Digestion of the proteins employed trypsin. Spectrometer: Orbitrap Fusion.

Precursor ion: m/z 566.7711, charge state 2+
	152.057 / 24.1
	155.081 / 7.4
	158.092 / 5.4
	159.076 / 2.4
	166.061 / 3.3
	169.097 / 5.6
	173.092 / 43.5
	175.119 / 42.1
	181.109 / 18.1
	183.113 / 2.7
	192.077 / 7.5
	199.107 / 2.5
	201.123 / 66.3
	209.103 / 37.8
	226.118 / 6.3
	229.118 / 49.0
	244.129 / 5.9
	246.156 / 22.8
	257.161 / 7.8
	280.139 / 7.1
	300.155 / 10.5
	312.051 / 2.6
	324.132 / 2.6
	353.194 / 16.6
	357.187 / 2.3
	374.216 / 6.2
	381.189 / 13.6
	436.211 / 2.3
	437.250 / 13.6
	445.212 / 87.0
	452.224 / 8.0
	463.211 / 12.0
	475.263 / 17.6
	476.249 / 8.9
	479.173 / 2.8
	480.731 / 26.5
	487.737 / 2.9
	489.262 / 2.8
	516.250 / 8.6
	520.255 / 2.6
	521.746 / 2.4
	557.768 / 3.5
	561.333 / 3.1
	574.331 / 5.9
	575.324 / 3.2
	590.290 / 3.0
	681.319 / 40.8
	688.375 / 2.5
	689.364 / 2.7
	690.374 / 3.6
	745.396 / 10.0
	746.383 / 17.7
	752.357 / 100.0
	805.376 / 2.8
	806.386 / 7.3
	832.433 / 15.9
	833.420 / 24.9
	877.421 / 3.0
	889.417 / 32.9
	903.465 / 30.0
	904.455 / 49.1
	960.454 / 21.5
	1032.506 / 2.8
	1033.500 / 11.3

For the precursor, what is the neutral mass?
By the relation M = (m/z − 1.00728) × 2, M is 1131.528 Da.

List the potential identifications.
TAAHADEYVR
How sure: firm
Other candidates: none

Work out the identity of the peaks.
155.081 = b2-18, 158.092 = y1-17, 173.092 = b2, 175.119 = y1, 181.109 = internal-AH-28, 209.103 = internal-AH, 226.118 = b3-18, 244.129 = b3, 257.161 = y2-17, 280.139 = internal-AAH, 324.132 = internal-HAD, 353.194 = a4, 381.189 = b4, 436.211 = y7-18(2+), 437.250 = y3, 445.212 = y7(2+), 452.224 = b5, 479.173 = internal-ADEY, 480.731 = y8(2+), 516.250 = y9(2+), 557.768 = precursor-18(2+), 681.319 = y5, 752.357 = y6, 889.417 = y7, 960.454 = y8
Further peaks fit a co-eluting peptide: VEASGNVTQAR (2+, m/z 566.29): 229.118 = b2, 246.156 = y2, 300.155 = b3, 374.216 = y3, 475.263 = y4, 574.331 = y5, 688.375 = y6, 745.396 = y7, 903.465 = y9, 1032.506 = y10